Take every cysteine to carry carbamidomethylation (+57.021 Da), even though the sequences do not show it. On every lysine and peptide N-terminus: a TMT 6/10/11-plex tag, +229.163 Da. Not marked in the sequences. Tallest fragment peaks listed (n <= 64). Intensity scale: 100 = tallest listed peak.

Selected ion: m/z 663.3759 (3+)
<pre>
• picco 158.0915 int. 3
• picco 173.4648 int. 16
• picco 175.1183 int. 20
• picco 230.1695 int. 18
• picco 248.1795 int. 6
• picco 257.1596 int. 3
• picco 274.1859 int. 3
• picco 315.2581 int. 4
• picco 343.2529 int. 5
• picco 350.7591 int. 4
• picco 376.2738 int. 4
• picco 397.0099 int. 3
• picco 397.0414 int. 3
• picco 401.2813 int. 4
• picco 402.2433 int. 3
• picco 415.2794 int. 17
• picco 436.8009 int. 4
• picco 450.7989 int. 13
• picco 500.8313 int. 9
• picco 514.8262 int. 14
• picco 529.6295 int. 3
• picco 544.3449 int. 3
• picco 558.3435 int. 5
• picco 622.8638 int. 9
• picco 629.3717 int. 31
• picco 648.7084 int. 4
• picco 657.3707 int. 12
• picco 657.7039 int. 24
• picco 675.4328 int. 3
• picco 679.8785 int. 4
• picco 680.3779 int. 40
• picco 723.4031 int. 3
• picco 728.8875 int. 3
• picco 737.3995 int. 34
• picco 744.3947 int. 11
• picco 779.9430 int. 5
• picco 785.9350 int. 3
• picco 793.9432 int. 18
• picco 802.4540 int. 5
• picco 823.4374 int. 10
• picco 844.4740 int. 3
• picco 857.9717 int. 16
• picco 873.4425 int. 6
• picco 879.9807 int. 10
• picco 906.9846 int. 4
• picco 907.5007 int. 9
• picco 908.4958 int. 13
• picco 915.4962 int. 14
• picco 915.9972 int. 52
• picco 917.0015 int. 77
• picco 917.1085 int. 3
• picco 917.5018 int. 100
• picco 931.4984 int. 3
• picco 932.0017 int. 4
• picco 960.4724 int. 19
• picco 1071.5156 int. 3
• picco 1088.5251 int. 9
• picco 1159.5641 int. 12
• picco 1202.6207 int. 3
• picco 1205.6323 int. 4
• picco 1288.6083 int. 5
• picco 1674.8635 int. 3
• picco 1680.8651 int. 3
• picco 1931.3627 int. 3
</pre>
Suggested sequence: LKEAQSEDNLQVR (0.99)
Mods: only the fixed ones | Formula: C79[13C]8H148N22[15N]2O28 | Calculated mass: 1987.1104 Da | Precursor error: -2.3 ppm | Intensity explained: 50% | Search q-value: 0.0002 | Neutral mass: 1987.106 Da
Marked peaks: 175.1183 -> y1+; 274.1859 -> y2+; 402.2433 -> y3+; 629.3717 -> y5+; 744.3947 -> y6+; 873.4425 -> y7+; 960.4724 -> y8+; 1088.5251 -> y9+; 1159.5641 -> y10+; 1288.6083 -> y11+; 823.4374 -> y12++; 343.2529 -> b1+; 350.7591 -> b2++; 415.2794 -> b3++; 450.7989 -> b4++; 514.8262 -> b5++; 558.3435 -> b6++; 622.8638 -> b7++; 680.3779 -> b8++; 737.3995 -> b9++; 793.9432 -> b10++; 857.9717 -> b11++; 907.5007 -> b12++; 158.0915 -> y1-NH3+; 257.1596 -> y2-NH3+; 728.8875 -> b9-NH3++; 315.2581 -> a1+; 657.3707 -> p-H2O+++; 657.7039 -> p-NH3+++; 230.1695 -> cleaved tag

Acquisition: This sample is of Thermochaetoides thermophila origin. Sample conditions: strain: CGMCC 3.17990; material: mycelium; medium: CCM medium; time: 3 days growth; temperature: 30, 50 and 55 °C mixed in one TMT set; fraction: 14. Proteins were digested with trypsin. The peptide ions were fragmented by HCD; the mass spectrometer was Q Exactive Plus.